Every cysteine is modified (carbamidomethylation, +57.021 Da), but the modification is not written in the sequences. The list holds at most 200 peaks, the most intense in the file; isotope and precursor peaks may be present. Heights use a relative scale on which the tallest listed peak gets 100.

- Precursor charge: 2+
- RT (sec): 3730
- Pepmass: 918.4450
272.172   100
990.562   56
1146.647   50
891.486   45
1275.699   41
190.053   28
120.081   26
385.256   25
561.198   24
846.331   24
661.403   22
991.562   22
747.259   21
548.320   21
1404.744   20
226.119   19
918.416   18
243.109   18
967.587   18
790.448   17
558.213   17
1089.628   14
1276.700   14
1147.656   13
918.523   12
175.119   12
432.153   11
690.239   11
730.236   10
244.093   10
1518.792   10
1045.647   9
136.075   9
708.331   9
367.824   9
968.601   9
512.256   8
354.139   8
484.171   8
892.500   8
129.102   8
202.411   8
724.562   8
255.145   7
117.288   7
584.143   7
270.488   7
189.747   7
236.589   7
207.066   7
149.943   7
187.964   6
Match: (+42.01)-M(+15.99)QNEEGVVTELYIPR (prob. 0.99)
Mods: acetylation on the N-terminus and oxidation on M1; Formula: C79H126N20O28S; Theoretical neutral mass: 1834.8771 Da; Error: -0.9 ppm; Matched intensity: 72%; Backbone bonds with an ion: 14 of 14; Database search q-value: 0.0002; Neutral mass: 1834.875 Da
Fragment matches: y1+ (175.119), y2+ (272.172), y3+ (385.256), y4+ (548.320), y5+ (661.403), y6+ (790.448), y7+ (891.486), y8+ (990.562), y9+ (1089.628), y10+ (1146.647), y11+ (1275.699), y12+ (1404.744), y13+ (1518.792), b1+ (190.053), b3+ (432.153), b4+ (561.198), b5+ (690.239), b6+ (747.259), b7+ (846.331), y2-NH3+ (255.145), b6-NH3+ (730.236), QN internal (243.109), NE internal (244.093), imm Y (136.075), y8+ M+1 (991.562), y10+ M+1 (1147.656), y11+ M+1 (1276.700)

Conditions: Sample details: organism: Brassica napus; material: rapeseed protein isolate; extract: alkaline extraction, acid precipitation, soluble at pH 7.2, ultrafiltration 3 kDa. The digesting enzyme was trypsin. The spectra come from Orbitrap Exploris 480, and fragmentation was by HCD.